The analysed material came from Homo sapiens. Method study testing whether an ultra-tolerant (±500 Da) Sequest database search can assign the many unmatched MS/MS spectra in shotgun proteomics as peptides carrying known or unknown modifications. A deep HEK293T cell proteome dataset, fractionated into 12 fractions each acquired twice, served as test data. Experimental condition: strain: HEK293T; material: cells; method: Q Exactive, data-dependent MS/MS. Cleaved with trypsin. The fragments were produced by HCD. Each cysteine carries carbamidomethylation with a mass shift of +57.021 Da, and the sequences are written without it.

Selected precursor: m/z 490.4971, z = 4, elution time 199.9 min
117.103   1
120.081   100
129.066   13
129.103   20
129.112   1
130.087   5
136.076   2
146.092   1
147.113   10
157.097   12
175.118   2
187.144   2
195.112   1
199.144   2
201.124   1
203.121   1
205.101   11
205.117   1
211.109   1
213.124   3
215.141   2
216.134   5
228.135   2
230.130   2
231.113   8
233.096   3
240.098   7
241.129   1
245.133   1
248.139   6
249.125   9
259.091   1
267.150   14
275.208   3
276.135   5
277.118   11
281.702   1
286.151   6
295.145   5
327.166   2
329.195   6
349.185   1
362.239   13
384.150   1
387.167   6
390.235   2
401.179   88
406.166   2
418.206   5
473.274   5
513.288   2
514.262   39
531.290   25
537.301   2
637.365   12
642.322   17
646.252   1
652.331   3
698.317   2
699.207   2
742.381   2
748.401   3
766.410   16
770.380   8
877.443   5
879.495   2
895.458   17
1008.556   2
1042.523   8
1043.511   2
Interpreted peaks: imm(F) 120.081, y1-H2O 129.103, a1 129.112, y1-NH3 130.087, y1 147.113, int. SK 216.134, int. QF-CO 248.139, b4-NH3 2+ 249.125, int. EE 259.091, int. FF-CO 267.150, y2 275.208, int. QF 276.135, int. FE 277.118, b2 286.151, int. FF 295.145, y3 362.239, b3-NH3 384.150, b3 401.179, y4-NH3 473.274, b4 514.262, y5 637.365, b5 642.322, a6 742.381, y6-H2O 748.401, y6 766.410, b6 770.380, y7-H2O 877.443, y7 895.458, y8 1042.523
Peptide: REDIQQFFEEFQSKK, probability 99%
Mods: none; Explained intensity: 75%; From protein: Putative E3 ubiquitin-protein ligase UBR7 (UBR7, Q8N806); Organism: Homo sapiens